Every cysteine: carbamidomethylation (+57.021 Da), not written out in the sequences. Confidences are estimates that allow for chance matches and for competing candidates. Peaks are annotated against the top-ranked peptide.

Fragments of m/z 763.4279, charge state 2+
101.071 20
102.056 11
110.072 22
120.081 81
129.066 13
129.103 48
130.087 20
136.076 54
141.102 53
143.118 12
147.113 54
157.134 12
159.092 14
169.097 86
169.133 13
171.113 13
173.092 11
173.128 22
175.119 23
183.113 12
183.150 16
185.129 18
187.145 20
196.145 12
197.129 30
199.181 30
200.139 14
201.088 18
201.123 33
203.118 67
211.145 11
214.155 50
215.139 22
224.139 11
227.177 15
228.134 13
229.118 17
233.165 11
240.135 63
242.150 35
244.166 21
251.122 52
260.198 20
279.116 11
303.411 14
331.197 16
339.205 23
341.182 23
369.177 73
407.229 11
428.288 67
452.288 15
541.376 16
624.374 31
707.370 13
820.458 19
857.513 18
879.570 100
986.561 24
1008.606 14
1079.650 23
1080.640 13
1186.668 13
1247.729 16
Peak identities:
* 101.071 = Q immonium
* 102.056 = E immonium
* 120.081 = F immonium
* 129.103 = y1-H2O
* 130.087 = y1-NH3
* 147.113 = y1
* 240.135 = int(PAA)
* 251.122 = a2
* 260.198 = y2
* 279.116 = b2
* 339.205 = int(PLQ)
* 369.177 = int(PAAE)
* 428.288 = y4
* 452.288 = int(PLQL)
* 541.376 = y5
* 624.374 = y12²⁺
* 879.570 = y8
* 1008.606 = y9
* 1079.650 = y10
* 1247.729 = y12
Suggested sequence: FMPAAEPLQLPAIK (prob. 0.99)
Molecular formula: C72H116N16O18S
Theoretical neutral mass: 1524.8374 Da
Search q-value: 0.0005
From protein: Vitamin D-binding protein (Gc, P21614)
Position in protein: 314-327
Specificity: one end was not made by the enzyme
Order taken from the database: F1-M2, P3-A4, P7-Q9, P11-A12

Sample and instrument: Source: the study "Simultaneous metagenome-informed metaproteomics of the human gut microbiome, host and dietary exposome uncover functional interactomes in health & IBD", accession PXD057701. Organisms in this study: Homo sapiens and Mus musculus. Enzyme used for proteolysis: trypsin. For these spectra the fragmentation method was HCD.